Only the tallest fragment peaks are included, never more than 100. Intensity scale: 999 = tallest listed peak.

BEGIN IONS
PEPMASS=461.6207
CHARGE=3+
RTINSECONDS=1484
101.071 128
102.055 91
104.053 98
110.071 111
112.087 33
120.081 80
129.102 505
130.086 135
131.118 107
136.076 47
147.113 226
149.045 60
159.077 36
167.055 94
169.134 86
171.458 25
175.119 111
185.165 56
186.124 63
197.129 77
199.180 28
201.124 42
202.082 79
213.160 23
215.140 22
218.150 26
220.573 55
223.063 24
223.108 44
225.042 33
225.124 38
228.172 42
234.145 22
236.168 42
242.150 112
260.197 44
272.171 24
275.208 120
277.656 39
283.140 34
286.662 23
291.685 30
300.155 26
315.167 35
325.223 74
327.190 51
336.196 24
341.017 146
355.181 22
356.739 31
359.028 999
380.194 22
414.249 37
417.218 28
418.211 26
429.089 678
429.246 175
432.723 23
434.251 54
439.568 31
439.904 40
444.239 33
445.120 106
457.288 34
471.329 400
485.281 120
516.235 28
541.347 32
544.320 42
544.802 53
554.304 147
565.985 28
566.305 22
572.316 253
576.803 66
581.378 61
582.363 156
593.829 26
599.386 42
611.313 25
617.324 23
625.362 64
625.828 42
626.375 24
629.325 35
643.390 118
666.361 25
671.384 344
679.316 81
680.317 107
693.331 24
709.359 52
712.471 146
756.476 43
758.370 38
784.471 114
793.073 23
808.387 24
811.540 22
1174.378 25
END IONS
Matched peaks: 147.113: y1+ +K; 275.208: y2+ +K; 471.329: y4+ +PV; 236.168: y4++; 599.386: y5+ +Q; 712.471: y6+ +L; 356.739: y6++; 811.540: y7+ +V; 414.249: b4+; 485.281: b5+ +A; 572.316: b6+ +S; 286.662: b6++; 671.384: b7+ +V; 336.196: b7++; 784.471: b8+ +L; 129.102: y1-H2O+; 130.086: y1-NH3+; 582.363: y5-NH3+; 291.685: y5-NH3++; 120.081: b2-NH3++; 554.304: b6-H2O+; 277.656: b6-H2O++; 327.190: b7-H2O++; 457.288: a5+; 544.320: a6+; 643.390: a7+; 756.476: a8+; 325.223: internal PVK; 101.071: imm(Q); 112.087: imm(R-NH3)
Proposed peptides:
- RVGTASVLQPVKK, very high, 99%
Explained intensity: 41%; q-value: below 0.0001; Protein: Transcriptional regulator QRICH1 (QRICH1, Q2TAL8); Taxon: Homo sapiens; Order taken from the database: R1-T4, P10-V11

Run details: Sample organism: Homo sapiens. Recorded for this sample: strain: HEK293; material: cell lysate; extract: GFP-Trap affinity pull-down. Protein cleavage by trypsin. Mass spectrometer: Q Exactive HF-X. Fragmentation method: HCD.